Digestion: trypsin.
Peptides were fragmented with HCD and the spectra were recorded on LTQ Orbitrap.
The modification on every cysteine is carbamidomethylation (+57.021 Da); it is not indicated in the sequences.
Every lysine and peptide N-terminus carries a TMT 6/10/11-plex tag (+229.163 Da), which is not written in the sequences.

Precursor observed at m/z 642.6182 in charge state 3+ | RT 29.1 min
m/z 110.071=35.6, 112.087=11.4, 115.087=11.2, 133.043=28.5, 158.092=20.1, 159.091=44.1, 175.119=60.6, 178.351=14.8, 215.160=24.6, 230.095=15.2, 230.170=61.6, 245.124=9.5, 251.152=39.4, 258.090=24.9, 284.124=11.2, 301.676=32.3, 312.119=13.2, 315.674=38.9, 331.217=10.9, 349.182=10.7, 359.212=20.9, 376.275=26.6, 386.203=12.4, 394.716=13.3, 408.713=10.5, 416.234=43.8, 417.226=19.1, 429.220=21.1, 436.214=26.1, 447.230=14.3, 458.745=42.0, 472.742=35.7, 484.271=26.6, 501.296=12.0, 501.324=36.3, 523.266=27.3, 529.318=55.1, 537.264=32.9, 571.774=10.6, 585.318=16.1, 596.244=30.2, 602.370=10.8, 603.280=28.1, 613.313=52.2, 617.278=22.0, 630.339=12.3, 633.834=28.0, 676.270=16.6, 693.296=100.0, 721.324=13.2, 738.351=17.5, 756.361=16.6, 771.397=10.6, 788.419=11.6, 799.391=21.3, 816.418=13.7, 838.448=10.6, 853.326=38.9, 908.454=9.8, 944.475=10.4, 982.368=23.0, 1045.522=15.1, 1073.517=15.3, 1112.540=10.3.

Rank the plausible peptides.
RDEWQECPCSSSR (confidence 99%)

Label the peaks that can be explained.
imm R-NH3 = 112.087, imm C(cam) = 133.043, y1-NH3 = 158.092, imm W = 159.091, y1 = 175.119, CP-CO internal = 230.095, cleaved tag = 230.170, y2-NH3 = 245.124, b2 2+ = 251.152, CP internal = 258.090, b3 2+ = 315.674, y3 = 349.182, b4 2+ = 408.713, y4 = 436.214, b5 2+ = 472.742, b2-NH3 = 484.271, b2 = 501.296, b6 2+ = 537.264, y5 = 596.244, b3-NH3 = 613.313, b7 2+ = 617.278, b3 = 630.339, y6-NH3 = 676.270, y6 = 693.296, a4 = 788.419, b4-NH3 = 799.391, b4 = 816.418, y7 = 853.326, b5 = 944.475, y8 = 982.368, a6 = 1045.522, b6 = 1073.517

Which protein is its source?
Kelch repeat and BTB domain-containing protein 11 (KBTBD11, O94819, Homo sapiens), residues 477 to 489; it is shared, with other genes numbering 1.

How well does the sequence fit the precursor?
Computed m/z 642.6192, giving -1.6 ppm error.